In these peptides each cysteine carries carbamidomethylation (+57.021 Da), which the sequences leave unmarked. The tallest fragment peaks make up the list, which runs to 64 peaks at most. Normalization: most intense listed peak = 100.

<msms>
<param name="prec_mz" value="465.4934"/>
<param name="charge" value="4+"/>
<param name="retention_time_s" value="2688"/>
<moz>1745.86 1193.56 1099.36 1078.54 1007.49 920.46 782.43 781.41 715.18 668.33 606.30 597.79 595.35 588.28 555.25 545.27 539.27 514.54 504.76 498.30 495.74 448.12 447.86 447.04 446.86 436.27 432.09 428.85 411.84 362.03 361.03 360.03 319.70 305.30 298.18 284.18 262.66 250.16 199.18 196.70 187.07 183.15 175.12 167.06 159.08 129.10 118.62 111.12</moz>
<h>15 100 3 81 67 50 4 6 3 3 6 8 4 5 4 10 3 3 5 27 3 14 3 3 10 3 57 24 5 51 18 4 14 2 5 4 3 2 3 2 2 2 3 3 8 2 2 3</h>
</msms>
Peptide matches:
1. LLRDPADASGTRWASSR | probable
Mods: none; Elemental formula: C78H127N27O26; Explained intensity: 58%; Bonds covered: 9 of 16; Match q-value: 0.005; Protein match: Secretogranin-1 (Chgb, P16014); Neutral mass: 1857.944 Da
Fragment ions:
- 175.12: y1
- 606.30: y5
- 920.46: y8
- 1007.49: y9
- 1078.54: y10
- 1193.56: y11
- 1745.86: y16
- 498.30: b4
- 595.35: b5
- 298.18: b5 2+
- 781.41: b7
- 495.74: y9-NH3 2+
- 588.28: y11-H2O 2+
- 199.18: a2
- 159.08: int(AS)
- 187.07: int(AD)

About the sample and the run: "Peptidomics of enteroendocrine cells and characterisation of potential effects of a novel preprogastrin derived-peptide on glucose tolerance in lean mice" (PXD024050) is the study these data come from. Organism of origin: Mus musculus. Proteins were digested with trypsin. The mass spectrometer was Q Exactive.